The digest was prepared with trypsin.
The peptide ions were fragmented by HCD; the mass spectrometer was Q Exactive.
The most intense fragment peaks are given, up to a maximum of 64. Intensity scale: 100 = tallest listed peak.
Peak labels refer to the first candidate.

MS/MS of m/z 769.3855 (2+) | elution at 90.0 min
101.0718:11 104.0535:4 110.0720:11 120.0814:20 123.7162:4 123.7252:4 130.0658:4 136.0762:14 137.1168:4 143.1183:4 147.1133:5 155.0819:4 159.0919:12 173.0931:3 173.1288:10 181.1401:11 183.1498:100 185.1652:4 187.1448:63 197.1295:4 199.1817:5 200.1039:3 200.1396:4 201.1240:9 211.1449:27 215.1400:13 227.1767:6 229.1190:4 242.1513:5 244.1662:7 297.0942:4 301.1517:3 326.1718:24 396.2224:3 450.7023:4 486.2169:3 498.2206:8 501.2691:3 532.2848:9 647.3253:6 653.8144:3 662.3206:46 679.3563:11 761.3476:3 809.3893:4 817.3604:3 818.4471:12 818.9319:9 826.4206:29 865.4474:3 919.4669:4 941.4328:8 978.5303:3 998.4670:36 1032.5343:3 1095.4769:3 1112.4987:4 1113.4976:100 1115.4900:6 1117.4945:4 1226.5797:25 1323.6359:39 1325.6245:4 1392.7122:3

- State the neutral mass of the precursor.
  1536.756 Da, the result of (m/z minus 1.00728) times 2.

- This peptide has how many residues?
  Residues: 13.

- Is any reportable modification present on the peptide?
  Yes. On the peptide: a heavy SILAC label on R13.

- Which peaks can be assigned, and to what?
  181.14 y1 +R(+6.02); 532.28 y4 +SYT; 679.36 y5 +F; 826.42 y6 +F; 998.47 y8 +GD; 1113.50 y9 +D; 1226.58 y10 +I; 1323.64 y11 +P; 662.32 y11^2; 215.14 b2 +TI; 809.39 y6-NH3; 1095.48 y9-H2O; 653.81 y11-NH3^2; 197.13 b2-H2O; 187.14 a2; 183.15 internal-IP-CO; 201.12 internal-ID-CO; 211.14 internal-IP; 229.12 internal-ID; 326.17 internal-PID; 498.22 internal-PIDGD; 120.08 imm(F); 136.08 imm(Y)

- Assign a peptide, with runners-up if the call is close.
  TIPIDGDFFSYTR(+6.02), probability 99%

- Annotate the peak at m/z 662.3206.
  m/z 662.3206, ion y11^2, the last 11 residues (PIDGDFFSYTR), charge 2+.

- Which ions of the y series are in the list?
  y1, y4, y5, y6, y8, y9, y10 and y11.

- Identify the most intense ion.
  m/z 1113.4976 is labelled y9, which refers to the last 9 residues (DGDFFSYTR), charge 1+.